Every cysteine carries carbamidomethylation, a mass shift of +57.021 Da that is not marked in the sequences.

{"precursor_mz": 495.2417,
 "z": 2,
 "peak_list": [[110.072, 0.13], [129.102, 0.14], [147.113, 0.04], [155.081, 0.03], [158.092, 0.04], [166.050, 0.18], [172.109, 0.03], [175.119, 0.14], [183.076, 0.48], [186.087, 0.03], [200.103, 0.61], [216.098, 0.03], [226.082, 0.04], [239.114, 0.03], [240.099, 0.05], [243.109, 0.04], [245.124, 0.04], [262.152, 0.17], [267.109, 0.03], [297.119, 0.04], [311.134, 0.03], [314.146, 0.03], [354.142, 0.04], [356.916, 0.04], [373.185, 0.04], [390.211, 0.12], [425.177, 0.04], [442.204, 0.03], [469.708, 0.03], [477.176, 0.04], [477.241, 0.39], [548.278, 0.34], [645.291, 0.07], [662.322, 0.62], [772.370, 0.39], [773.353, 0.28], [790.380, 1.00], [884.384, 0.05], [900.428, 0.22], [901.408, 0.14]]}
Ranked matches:
1. AQQNASQSR [99%]
PTMs: none; Calculated mass: 988.4686 Da; Bonds covered: 7 of 8; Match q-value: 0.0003; Protein match: Mitochondrial import receptor subunit TOM20 homolog (LOC118276916, A0A2H1WSJ2); Taxon: Spodoptera frugiperda; Precursor neutral mass: 988.469 Da
Ion assignments: 175.12: y1 | 262.15: y2 | 390.21: y3 | 477.24: y4 | 548.28: y5 | 662.32: y6 | 790.38: y7 | 200.10: b2 | 442.20: b4 | 158.09: y1-NH3 | 245.12: y2-NH3 | 373.19: y3-NH3 | 645.29: y6-NH3 | 772.37: y7-H2O | 773.35: y7-NH3 | 900.43: y8-H2O | 901.41: y8-NH3 | 183.08: b2-NH3 | 311.13: b3-NH3 | 425.18: b4-NH3 | 172.11: a2 | 186.09: internal-NA | 216.10: internal-SQ | 243.11: internal-QN | 314.15: internal-QNA

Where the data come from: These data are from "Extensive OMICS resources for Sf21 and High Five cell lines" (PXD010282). The study's record names Spodoptera frugiperda and Trichoplusia ni. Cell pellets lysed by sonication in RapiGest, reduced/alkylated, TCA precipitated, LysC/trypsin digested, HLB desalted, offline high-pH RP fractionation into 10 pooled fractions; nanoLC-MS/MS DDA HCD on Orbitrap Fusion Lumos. Proteins were digested with trypsin. Processing: isotope clusters collapsed and converted to charge 1; other peaks left as measured.